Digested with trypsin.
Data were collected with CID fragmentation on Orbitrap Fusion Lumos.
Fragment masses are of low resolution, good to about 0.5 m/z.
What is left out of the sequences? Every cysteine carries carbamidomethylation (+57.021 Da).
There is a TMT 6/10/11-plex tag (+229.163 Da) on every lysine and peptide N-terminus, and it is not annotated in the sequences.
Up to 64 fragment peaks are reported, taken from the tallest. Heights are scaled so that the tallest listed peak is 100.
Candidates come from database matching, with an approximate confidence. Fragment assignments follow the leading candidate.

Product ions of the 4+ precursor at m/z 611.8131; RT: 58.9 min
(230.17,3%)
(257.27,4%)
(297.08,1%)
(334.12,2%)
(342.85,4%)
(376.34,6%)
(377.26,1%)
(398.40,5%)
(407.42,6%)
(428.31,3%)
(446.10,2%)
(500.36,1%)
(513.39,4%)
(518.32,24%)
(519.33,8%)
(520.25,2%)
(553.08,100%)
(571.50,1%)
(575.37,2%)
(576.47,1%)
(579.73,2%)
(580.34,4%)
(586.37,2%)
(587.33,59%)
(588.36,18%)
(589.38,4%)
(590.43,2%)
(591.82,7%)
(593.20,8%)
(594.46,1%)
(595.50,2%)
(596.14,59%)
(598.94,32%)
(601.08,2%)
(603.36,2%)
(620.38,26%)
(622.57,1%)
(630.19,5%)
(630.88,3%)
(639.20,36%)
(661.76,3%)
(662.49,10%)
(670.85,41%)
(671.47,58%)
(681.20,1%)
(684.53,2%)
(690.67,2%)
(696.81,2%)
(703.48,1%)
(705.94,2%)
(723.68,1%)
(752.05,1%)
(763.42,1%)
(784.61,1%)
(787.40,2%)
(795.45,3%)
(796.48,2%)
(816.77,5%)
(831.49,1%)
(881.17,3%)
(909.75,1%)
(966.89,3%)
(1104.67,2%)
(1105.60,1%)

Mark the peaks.
376.34 (y1 +K), 513.39 (y2 +H), 257.27 (y2++), 684.53 (y4 +GN), 342.85 (y4++), 407.42 (y5++ +E), 670.85 (y10++), 620.38 (y14+++), 587.33 (b3 +LED), 553.08 (b7++), 816.77 (b12++), 881.17 (b13++ +E), 795.45 (y5-H2O), 593.20 (b8-NH3++), 377.26 (y1 isotope), 588.36 (b3 isotope)

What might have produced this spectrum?
LEDFRVDPPM[+15.9949]GEEGNHK, probability 0.99

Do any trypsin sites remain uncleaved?
Missed after R5; count 1.

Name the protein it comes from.
La-related protein 1 (LARP1, Q6PKG0), residues 1021 to 1037.

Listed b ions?
b3, b7, b12 and b13.

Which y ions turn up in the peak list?
y1, y2, y4, y5, y10 and y14.